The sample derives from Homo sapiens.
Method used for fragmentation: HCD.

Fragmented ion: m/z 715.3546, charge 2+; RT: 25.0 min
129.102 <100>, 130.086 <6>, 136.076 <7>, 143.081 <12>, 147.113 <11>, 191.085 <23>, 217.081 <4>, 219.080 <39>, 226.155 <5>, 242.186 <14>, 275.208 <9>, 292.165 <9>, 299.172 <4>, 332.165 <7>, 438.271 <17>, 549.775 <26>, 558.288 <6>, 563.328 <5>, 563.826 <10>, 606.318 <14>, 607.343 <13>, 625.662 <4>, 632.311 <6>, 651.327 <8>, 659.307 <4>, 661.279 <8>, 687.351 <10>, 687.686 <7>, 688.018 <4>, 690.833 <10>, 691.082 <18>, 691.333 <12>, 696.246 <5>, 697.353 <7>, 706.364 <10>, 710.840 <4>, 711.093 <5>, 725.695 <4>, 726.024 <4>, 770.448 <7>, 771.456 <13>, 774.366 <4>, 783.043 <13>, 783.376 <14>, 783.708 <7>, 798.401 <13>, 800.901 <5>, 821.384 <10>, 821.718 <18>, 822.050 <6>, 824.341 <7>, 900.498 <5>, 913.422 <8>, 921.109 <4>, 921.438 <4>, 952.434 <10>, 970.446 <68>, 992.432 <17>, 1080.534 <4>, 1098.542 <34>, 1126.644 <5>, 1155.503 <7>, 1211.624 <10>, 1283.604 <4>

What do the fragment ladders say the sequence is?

At charge 2+, a precursor m/z of 715.3546 gives a neutral mass of 1428.695 Da.

y ions: C-terminus first, starting mass water plus a proton (19.018):
y1 147.113: +128.095 = K
y2 275.208: +128.095 = K
y3 438.271: +163.063 = Y
y 697.353: +259.082 = a gap that fits C(+57.02) + V, or M + Q (order open)
y 798.401: +101.048 = T
y 913.422: +115.021 = D
y 970.446: +57.024 = G
y 1098.542: +128.096 = K
y 1211.624: +113.082 = L/I
Subtract the last y ion from the whole peptide (MH+): 218.08 = a gap that fits A + M(+15.99), or M + S (order open)

In the b series, reading runs from the N-terminus and begins at a proton (1.007):
b2 219.080: +218.073 = a gap that fits A + M(+15.99), or M + S (order open)
b3 332.165: +113.085 = L/I
b 632.311: +300.146 = a gap of unknown composition
b 992.432: +360.121 = a gap of unknown composition
b 1155.503: +163.071 = Y
b 1283.604: +128.101 = K
The gap from the last b ion to the whole peptide (MH+, less water) is 128.09, which corresponds to K

Sequence with mass gaps: <gap 218.073>LKGDT<gap 259.082>YKK. L is written for L/I.

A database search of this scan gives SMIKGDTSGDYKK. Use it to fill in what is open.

Gap 218.073 -> SM (218.073)
Gap 259.082 -> SGD (259.080)
Peptide mass: 1428.692 Da (calculated).

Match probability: 99%
Peak assignments:
m/z 147.11: y1 +K
m/z 275.21: y2 +K
m/z 438.27: y3 +Y
m/z 697.35: y6 +SGD
m/z 798.40: y7 +T
m/z 913.42: y8 +D
m/z 970.45: y9 +G
m/z 1098.54: y10 +K
m/z 549.78: y10++
m/z 1211.62: y11 +I
m/z 606.32: y11++
m/z 219.08: b2 +SM
m/z 332.17: b3 +I
m/z 632.31: b6 +KGD
m/z 992.43: b10
m/z 1155.50: b11 +Y
m/z 1283.60: b12 +K
m/z 129.10: y1-H2O
m/z 130.09: y1-NH3
m/z 952.43: y9-H2O
m/z 1080.53: y10-H2O
m/z 191.09: a2
m/z 217.08: internal-DT
m/z 242.19: internal-IK
m/z 292.17: internal-YK
m/z 136.08: Y immonium